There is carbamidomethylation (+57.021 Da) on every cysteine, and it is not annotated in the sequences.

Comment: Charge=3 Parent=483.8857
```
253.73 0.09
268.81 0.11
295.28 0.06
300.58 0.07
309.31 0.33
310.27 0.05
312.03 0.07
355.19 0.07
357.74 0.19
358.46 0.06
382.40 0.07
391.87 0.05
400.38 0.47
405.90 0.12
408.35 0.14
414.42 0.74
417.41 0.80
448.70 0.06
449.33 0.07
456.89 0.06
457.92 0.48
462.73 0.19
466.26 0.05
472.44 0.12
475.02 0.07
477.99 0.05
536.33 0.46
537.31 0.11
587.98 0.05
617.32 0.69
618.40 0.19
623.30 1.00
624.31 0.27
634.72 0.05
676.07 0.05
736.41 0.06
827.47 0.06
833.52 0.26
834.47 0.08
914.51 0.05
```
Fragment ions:
  268.81 y4^2
  408.35 b8^2
  457.92 b9^2
  477.99 precursor-H2O^3
  536.33 y4
  537.31 y4 M+1
  587.98 b11^2
  617.32 y5-H2O
  618.40 y5-H2O M+1
  623.30 y11^2
  914.51 b9
Peptide: M(ox)GYVSGFGVMEEK 45%
Precursor neutral mass: 1448.635 Da

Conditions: The sample was prepared from Homo sapiens. Recorded for this sample: method: Orbitrap Fusion Lumos, chymotrypsin digest, CID. Proteins were digested with chymotrypsin. The fragments were produced by CID. MS2 resolution: low (0.5 m/z tolerance).